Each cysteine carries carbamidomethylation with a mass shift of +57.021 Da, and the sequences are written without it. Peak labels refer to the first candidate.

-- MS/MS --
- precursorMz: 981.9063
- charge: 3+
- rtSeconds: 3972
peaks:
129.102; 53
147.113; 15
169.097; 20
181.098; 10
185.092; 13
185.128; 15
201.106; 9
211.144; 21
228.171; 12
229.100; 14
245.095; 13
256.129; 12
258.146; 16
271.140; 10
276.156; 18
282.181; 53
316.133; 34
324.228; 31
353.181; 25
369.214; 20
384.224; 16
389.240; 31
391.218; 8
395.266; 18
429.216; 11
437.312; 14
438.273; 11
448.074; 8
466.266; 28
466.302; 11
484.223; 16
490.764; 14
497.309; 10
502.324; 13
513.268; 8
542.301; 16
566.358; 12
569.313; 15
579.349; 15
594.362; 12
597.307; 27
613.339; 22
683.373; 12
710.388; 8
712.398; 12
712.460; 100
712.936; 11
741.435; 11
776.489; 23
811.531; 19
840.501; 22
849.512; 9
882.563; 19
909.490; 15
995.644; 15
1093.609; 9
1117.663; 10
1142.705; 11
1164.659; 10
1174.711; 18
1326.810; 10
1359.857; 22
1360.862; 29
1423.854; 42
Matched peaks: y1 +K = 147.113, y2 +E = 276.156, y3 +I = 389.240, y4 +I = 502.324, y6 +PL = 712.460, y7 +V = 811.531, y8 +A = 882.563, y9 +I = 995.644, y12 +ALM(ox) = 1326.810, y13 +P = 1423.854, y14 2+ +K = 776.489, y21 2+ = 1117.663, b2 +MP = 229.100, b3 +S = 316.133, b5 +PA = 484.223, b6 +I = 597.307, b7 +I = 710.388, b9 +AQ = 909.490, b11 +AL = 1093.609, y1-H2O = 129.102, y2-H2O = 258.146, y13-CH4SO = 1359.857, a2 = 201.106, a6 = 569.313, internal-PA = 169.097, internal-PS = 185.092, internal-AI = 185.128, internal-PL = 211.144, internal-VK = 228.171, internal-SPA = 256.129, internal-AQA = 271.140, internal-PAI = 282.181, internal-PLI = 324.228, internal-PSPA = 353.181, internal-SPAI = 369.214, internal-IAQA = 384.224, internal-PAII = 395.266, internal-PALM(ox) = 429.216, internal-PLII = 437.312, internal-PSPAI = 466.266, internal-PAIIA = 466.302, internal-PALM(ox)I = 542.301, internal-PLIIE = 566.358, internal-PSPAII = 579.349, internal-PAIIAQ = 594.362, internal-PALM(ox)IA = 613.339, y13-CH4SO isotope = 1360.862
Best match: MPSPAIIAQALAEVKPALM(ox)IAVPLIIEK
ID confidence: almost certain, 99%
Calculated monoisotopic mass: 2942.6952 Da
Mass error: +0.6 ppm
Matched intensity: 83%
Cleavages seen: 18 of 27
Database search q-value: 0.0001
Measured neutral mass: 2942.697 Da
Order not shown by the fragments: M1-P2, P4-A5, A8-Q9, A10-L11, A12-V14, A17-M19, P23-L24

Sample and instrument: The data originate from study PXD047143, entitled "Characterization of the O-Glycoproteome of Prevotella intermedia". Organism of origin: Prevotella intermedia ATCC 25611 = DSM 20706. Sample details: strain: ATCC 25611. The proteins were cleaved with trypsin. The measurements were made on Orbitrap Fusion Lumos.